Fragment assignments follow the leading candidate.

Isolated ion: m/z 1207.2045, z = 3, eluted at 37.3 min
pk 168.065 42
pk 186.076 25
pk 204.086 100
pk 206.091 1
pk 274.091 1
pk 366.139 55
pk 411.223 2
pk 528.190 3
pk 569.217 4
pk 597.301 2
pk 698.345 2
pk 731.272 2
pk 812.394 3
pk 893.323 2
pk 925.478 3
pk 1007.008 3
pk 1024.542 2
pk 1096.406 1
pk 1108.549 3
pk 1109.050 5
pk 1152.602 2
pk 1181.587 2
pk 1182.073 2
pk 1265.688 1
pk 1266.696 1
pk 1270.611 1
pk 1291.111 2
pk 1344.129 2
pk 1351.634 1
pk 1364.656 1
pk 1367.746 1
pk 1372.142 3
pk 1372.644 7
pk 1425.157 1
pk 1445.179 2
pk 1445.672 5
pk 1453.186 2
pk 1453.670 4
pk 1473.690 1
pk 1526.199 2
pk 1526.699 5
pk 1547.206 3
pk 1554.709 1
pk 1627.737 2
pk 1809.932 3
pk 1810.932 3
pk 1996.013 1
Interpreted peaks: 168.065 oxonium HexNAc-2H2O; 186.076 oxonium HexNAc-H2O; 204.086 oxonium HexNAc; 366.139 oxonium HexHexNAc; 411.223 y3; 528.190 oxonium Hex2HexNAc; 597.301 y4; 698.345 y5; 812.394 y6; 925.478 y7; 1007.008 Y1²⁺; 1024.542 y8; 1108.549 Y2²⁺; 1109.050 Y2²⁺ iso1; 1152.602 y9; 1181.587 Y2+Fuc²⁺; 1265.688 y10; 1266.696 y10 iso1; 1270.611 Y4²⁺; 1351.634 Y5²⁺; 1809.932 Y0; 1810.932 Y0 iso1
Sequences that fit: {"LNDTTLQVLNTWYTK, glycosylated (about 1810 Da of glycan, composition uncertain)": "high"}
Neutral mass: 3618.592 Da

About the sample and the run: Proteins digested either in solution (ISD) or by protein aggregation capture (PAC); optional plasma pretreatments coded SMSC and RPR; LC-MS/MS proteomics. Proteins were digested with trypsin. Fragmentation used: HCD.